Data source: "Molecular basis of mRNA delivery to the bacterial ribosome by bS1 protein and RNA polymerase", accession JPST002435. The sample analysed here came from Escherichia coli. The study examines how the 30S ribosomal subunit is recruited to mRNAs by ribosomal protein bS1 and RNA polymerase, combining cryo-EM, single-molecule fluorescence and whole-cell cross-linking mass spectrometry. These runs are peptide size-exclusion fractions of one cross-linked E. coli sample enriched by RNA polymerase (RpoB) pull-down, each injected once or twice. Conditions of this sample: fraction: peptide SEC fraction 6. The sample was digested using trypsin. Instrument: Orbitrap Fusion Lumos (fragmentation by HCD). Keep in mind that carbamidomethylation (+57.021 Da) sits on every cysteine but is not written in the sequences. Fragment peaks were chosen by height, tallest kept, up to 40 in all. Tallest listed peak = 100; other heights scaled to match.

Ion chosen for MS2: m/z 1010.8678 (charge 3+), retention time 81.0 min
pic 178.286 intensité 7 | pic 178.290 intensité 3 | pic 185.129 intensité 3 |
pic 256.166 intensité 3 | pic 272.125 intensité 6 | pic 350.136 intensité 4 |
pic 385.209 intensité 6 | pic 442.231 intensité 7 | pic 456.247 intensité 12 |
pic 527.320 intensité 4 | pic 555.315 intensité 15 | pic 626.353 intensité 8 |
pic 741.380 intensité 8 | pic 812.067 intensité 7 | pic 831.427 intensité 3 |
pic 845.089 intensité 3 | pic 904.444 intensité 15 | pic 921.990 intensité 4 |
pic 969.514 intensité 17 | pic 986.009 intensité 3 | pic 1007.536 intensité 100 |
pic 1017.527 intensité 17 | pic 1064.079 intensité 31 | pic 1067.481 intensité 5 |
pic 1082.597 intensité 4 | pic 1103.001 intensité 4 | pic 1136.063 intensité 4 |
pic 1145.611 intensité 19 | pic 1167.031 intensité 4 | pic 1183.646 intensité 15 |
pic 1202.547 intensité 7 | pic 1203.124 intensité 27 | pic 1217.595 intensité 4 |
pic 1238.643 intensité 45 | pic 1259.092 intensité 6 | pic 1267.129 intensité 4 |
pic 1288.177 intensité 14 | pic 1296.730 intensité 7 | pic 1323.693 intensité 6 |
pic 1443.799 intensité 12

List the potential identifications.
AIAEAVADYIPDGSTIFITIGTTVEHVAR (prob. 99%)

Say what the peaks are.
185.129: b_2 | 256.166: b_3 | 272.125: internal-AEA | 350.136: internal-ADY | 385.209: b_4 | 456.247: b_5 | 527.320: a_6 | 555.315: b_6 | 626.353: b_7 | 741.380: b_8 | 904.444: b_9 | 969.514: y_9 | 1007.536: y_19++ | 1017.527: b_10 | 1064.079: y_20++ | 1082.597: y_10 | 1145.611: y_21++ | 1183.646: y_11 | 1203.124: y_22++ | 1238.643: y_23++ | 1288.177: y_24++ | 1296.730: y_12 | 1323.693: y_25++ | 1443.799: y_13

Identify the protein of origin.
HTH-type transcriptional repressor CsqR (csqR, P32144), residues 85 to 113.